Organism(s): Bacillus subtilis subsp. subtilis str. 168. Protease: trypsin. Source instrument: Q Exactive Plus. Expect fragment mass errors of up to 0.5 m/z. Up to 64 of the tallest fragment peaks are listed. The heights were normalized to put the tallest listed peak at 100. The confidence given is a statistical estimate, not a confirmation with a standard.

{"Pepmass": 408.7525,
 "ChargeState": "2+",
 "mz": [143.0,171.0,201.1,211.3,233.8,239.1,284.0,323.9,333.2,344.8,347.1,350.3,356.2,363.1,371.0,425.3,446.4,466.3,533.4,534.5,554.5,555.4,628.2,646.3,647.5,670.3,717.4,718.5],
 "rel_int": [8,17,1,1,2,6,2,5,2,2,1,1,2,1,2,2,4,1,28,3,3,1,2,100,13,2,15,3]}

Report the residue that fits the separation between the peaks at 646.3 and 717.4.
The observed gap, 71.1, agrees with the residue mass of alanine (A), 71.0.

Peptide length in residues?
Residue count: 7.

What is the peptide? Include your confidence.
VAISIWK
Probability correct: 99%

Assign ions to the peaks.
{"y2": 333.2, "y3": 446.4, "y4": 533.4, "y5": 646.3, "y5^2": 323.9, "y6": 717.4, "b2": 171.0, "b3": 284.0, "a2": 143.0, "y4+i": 534.5, "y5+i": 647.5, "y6+i": 718.5}

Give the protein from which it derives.
DNA-binding transcriptional activator AdeR (adeR, P71073), residues 113 to 119.

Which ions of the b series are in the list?
b2 and b3.

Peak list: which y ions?
y2, y3, y4, y5 and y6.